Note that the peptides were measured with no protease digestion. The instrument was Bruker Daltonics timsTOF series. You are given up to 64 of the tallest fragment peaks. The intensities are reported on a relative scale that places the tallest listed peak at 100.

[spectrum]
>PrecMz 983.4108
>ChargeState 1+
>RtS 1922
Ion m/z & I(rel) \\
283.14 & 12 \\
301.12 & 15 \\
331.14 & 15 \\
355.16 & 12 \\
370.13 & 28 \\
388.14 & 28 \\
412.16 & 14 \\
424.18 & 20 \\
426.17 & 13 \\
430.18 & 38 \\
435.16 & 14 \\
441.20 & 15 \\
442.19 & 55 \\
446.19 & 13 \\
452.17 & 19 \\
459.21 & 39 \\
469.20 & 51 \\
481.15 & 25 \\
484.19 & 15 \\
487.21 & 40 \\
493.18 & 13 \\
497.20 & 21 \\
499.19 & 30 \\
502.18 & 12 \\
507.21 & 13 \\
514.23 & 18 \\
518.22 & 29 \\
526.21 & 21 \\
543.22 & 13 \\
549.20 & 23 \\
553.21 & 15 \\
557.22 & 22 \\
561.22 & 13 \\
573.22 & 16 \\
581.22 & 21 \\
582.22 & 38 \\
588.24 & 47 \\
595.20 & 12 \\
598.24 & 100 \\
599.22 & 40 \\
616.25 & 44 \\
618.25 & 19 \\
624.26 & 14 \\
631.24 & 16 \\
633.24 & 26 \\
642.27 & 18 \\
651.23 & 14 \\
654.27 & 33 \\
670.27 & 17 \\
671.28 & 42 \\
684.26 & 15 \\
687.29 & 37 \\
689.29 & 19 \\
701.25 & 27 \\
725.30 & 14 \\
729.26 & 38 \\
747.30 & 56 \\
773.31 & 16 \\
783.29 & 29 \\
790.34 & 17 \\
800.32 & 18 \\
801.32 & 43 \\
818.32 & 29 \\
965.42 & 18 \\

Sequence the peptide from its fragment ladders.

Precursor m/z 983.4108, charge 1+, neutral mass 982.404 Da.

b ladder (N-terminus first), start = proton (1.007):
b? 301.12: +300.11 = a gap that may be H + Y, or N + W (this step gives no order)
b? 388.14: +87.02 = S
b? 487.21: +99.07 = V
b? 616.25: +129.04 = E
b? 747.30: +131.05 = M
b? 818.32: +71.02 = A
The last b ion falls 147.08 short of MH+ minus water, which corresponds to F

Reading, N- to C-terminus: {300.11}SVEMAF (unresolved stretches are given as masses).

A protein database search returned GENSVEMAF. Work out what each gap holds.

300.11 Da is GEN, whose residues add up to 300.107.
Total: 982.407 Da calculated, 982.404 Da from the precursor.

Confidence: confident, 99%
Interpreted peaks:
ion	m/z
b6-H2O	598.24
b7	747.30
b5-H2O	469.20
b6	616.25
b8-NH3	801.32
b6-NH3	599.22
b5	487.21
internal ENSV	430.18
b7-H2O	729.26
b8	818.32
b4-H2O	370.13
b4	388.14
y4	497.20
p-H2O	965.42
b8-H2O	800.32
a8	790.34
b3	301.12